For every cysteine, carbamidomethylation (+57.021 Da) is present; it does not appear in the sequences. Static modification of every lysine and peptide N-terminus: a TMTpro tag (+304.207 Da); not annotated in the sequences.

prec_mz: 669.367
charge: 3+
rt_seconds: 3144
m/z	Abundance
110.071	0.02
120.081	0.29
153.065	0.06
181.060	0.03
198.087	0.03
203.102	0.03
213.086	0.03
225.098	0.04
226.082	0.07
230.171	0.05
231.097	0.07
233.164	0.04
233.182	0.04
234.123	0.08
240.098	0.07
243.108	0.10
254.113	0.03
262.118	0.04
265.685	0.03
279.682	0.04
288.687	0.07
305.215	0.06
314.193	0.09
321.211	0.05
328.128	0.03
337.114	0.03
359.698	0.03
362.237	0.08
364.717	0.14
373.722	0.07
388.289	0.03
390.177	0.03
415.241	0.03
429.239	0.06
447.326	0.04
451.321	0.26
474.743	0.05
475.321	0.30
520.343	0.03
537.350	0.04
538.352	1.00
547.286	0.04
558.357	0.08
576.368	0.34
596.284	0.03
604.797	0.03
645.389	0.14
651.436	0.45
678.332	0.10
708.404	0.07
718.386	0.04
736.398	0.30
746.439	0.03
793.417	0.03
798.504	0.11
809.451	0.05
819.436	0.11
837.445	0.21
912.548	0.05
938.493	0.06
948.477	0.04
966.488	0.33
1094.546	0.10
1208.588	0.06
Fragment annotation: 451.321 y1 | 538.352 y2 | 651.436 y3 | 798.504 y4 | 912.548 y5 | 362.237 b1 | 475.321 b2 | 576.368 b3 | 736.398 b4 | 837.445 b5 | 966.488 b6 | 1094.546 b7 | 1208.588 b8 | 520.343 y2-H2O | 558.357 b3-H2O | 718.386 b4-H2O | 819.436 b5-H2O | 948.477 b6-H2O | 447.326 a2 | 708.404 a4 | 809.451 a5 | 938.493 a6 | 203.102 int. TE-CO | 213.086 int. TE-H2O | 231.097 int. TE | 234.123 int. NF-CO | 243.108 int. QN | 262.118 int. NF | 390.177 int. QNF | 120.081 imm F | 305.215 intact tag
Sequences that fit:
  GLTCTEQNFISK, probability 99%
Elemental formula: C75[13C]14H146N18[15N]4O27S
Calculated monoisotopic mass: 2005.0800 Da
Share of listed intensity explained: 74%
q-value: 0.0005
Organism: Homo sapiens
Neutral mass: 2005.079 Da
Residues whose order the peaks leave open: none

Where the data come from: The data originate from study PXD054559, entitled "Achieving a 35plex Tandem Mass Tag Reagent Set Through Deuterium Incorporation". The analysed material came from Homo sapiens. Sample conditions: material: cells. Cleaved with trypsin. The data were collected using HCD fragmentation.